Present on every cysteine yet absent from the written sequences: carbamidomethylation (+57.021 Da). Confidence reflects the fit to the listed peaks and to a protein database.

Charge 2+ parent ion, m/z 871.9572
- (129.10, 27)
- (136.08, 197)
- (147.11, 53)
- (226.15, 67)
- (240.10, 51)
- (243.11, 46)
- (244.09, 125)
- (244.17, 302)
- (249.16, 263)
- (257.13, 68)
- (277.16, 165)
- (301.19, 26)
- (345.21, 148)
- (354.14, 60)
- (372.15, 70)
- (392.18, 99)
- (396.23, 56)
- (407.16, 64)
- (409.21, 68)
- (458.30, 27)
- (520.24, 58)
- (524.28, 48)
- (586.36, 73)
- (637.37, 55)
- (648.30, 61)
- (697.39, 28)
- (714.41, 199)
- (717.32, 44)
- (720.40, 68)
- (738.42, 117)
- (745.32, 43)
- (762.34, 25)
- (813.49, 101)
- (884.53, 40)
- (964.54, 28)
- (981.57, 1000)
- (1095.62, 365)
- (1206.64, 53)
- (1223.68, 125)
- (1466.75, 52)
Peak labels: 129.10 = y1-H2O | 136.08 = Imm-Y | 147.11 = y1 | 226.15 = y2-H2O | 243.11 = int(QN) | 244.09 = int(DQ) | 244.17 = y2 | 249.16 = a2 | 257.13 = int(QQ) | 277.16 = b2 | 345.21 = y3 | 372.15 = int(DQQ) | 392.18 = b3 | 396.23 = int(PAVQ) | 407.16 = int(YDQ) | 458.30 = y4 | 520.24 = b4 | 524.28 = int(PAVQQ) | 586.36 = y5 | 637.37 = int(PAVQQL) | 648.30 = b5 | 697.39 = y6-NH3 | 714.41 = y6 | 745.32 = b6-NH3 | 762.34 = b6 | 813.49 = y7 | 884.53 = y8 | 964.54 = y9-NH3 | 981.57 = y9 | 1095.62 = y10 | 1223.68 = y11 | 1466.75 = y13
Sequence: LYDQQNPAVQQLTPK (near certain)
Formula: C77H123N21O25
Precursor error: -0.0 ppm
Intensity explained: 89%
Bonds covered: 13 of 14
Neutral mass: 1741.900 Da

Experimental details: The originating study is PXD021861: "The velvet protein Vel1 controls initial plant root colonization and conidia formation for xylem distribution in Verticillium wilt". The specimen is from Verticillium dahliae JR2. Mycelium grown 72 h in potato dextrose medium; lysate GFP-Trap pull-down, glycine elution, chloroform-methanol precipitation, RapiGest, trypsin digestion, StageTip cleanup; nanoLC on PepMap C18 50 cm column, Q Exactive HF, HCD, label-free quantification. Cleavage enzyme: trypsin. Note that the instrument was Q Exactive HF. The peak lists were processed by MaxQuant, which moves fragments of known charge to their 1+ m/z.